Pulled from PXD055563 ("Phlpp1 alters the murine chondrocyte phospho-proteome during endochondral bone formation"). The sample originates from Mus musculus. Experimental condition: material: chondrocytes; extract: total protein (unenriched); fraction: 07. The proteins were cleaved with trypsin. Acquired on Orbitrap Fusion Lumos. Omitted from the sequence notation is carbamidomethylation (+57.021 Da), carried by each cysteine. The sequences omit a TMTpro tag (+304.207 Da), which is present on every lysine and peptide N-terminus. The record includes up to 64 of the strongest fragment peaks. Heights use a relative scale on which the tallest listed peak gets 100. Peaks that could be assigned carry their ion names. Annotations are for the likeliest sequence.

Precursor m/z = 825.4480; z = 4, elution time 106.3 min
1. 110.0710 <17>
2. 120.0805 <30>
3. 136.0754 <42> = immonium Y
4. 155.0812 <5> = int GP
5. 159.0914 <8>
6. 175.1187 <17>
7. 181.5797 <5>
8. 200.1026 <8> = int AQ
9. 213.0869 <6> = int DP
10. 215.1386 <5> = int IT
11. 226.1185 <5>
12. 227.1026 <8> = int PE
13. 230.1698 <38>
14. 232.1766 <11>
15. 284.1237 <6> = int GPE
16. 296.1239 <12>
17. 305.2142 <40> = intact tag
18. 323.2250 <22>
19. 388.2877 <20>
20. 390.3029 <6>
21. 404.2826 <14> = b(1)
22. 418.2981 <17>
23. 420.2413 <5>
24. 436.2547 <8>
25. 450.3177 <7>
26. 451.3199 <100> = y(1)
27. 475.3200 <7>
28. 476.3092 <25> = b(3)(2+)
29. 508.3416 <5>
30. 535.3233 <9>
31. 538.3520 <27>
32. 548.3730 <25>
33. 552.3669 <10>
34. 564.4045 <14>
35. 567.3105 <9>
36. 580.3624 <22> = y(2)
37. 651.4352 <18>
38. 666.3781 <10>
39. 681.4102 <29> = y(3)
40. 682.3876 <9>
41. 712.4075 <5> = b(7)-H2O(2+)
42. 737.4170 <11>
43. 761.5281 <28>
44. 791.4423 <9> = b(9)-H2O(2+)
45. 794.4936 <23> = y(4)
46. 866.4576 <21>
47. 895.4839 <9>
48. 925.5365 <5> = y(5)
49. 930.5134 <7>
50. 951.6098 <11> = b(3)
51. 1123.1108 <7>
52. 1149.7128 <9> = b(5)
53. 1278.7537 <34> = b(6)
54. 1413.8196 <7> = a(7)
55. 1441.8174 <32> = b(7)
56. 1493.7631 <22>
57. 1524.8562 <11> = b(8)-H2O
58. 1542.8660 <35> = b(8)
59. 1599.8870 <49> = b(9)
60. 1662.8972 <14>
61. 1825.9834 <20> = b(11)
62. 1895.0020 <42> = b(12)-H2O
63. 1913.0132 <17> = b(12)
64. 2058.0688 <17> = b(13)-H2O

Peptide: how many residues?
The peptide is 21 residues long.

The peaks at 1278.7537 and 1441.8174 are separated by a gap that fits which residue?
Spacing 163.0637 -> tyrosine (Y), residue mass 163.0633.

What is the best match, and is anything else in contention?
VKDPTEYTGPESYVAQMITEK
Estimated confidence: confident, 99%

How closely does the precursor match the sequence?
The calculated m/z equals 825.4479; accordingly, the error equals +0.1 ppm.

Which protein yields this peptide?
Inositol 1,4,5-trisphosphate-gated calcium channel ITPR2 (Itpr2, Q9Z329), residues 2601 to 2621.

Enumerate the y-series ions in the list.
y1, y2, y3, y4 and y5.